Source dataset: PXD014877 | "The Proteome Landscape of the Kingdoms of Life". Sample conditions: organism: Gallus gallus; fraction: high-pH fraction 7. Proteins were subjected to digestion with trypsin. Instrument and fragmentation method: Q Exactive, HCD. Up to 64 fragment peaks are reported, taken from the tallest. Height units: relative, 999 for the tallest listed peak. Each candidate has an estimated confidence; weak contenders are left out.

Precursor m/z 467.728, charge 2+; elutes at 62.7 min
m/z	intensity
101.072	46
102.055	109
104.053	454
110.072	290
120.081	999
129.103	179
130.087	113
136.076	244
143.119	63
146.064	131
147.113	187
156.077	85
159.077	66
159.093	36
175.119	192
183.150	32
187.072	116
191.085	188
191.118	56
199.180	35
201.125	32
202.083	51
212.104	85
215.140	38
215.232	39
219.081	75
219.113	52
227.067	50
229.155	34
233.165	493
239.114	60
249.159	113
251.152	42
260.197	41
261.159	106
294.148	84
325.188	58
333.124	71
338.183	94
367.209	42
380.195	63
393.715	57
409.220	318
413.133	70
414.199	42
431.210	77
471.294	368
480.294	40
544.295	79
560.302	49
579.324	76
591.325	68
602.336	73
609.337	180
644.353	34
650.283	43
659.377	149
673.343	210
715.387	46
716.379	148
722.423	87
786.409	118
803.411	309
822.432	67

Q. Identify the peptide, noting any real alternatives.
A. MSNMPNIK
Conf.: very strong, 99%
Next best: n/a

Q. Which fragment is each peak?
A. [(104.05, "imm M"), (471.29, "y4"), (803.41, "y7"), (191.09, "a2"), (147.11, "y1"), (129.10, "y1-18"), (716.38, "y6"), (130.09, "y1-17"), (219.08, "b2"), (602.34, "y5"), (333.12, "b3"), (325.19, "int. PNI"), (260.20, "y2")]

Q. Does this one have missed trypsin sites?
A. No.

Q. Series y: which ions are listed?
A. y1, y2, y4, y5, y6 and y7.